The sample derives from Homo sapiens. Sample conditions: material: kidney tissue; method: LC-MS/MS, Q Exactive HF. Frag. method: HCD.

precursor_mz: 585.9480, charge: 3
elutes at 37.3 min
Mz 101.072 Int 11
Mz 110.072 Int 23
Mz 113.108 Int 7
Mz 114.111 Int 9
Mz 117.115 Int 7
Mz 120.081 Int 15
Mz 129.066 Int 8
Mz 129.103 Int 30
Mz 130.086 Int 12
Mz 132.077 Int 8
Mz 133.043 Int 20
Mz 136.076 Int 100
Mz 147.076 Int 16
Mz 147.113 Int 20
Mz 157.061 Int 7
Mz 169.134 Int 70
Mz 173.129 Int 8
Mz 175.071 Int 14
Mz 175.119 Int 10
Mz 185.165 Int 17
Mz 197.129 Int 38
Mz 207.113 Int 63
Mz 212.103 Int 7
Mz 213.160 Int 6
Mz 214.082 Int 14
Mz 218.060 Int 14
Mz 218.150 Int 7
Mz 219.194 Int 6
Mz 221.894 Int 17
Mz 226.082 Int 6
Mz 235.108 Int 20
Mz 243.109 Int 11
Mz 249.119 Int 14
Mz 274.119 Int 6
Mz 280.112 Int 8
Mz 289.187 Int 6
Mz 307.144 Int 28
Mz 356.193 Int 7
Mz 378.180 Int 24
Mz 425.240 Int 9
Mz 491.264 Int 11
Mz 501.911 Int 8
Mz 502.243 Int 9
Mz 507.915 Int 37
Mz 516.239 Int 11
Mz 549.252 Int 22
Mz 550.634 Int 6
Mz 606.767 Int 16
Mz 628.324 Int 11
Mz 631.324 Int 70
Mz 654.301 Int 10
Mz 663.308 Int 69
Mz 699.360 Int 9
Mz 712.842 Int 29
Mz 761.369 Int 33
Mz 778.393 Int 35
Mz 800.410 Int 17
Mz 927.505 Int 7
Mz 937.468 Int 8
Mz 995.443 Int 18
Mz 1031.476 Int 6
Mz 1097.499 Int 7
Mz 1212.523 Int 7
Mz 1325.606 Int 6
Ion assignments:
ion	m/z
immonium H	110.072
y1-H2O	129.103
y1-NH3	130.086
immonium C(cam)	133.043
immonium Y	136.076
y1	147.113
PV-CO internal	169.134
VL-CO internal	185.165
PV internal	197.129
a2	207.113
VL internal	213.160
b2	235.108
y2	307.144
y3	378.180
PVLD internal	425.240
y4	491.264
y13+++	507.915
y9++	549.252
y10++	606.767
y5	628.324
y11-H2O++	654.301
y11++	663.308
y6	699.360
y12++	712.842
y13++	761.369
y7	800.410
y8	937.468
y9	1097.499
y10	1212.523
y11	1325.606
Top hit: YAPVLDC[Carbamidomethyl]HTAHIAC[Carbamidomethyl]K
Conf.: 99%
PTMs: carbamidomethylation on C7 and carbamidomethylation on C14; Theoretical neutral mass: 1754.8232 Da; Precursor neutral mass: 1754.822 Da; Order taken from the database: Y1-A2
Likely interfering peptide: SSGC[Carbamidomethyl]FPNMAAK/2 at m/z 585.26, with b2 175.071, y2 218.150, y3 289.187, y6 631.324, y7 778.393, y9 995.443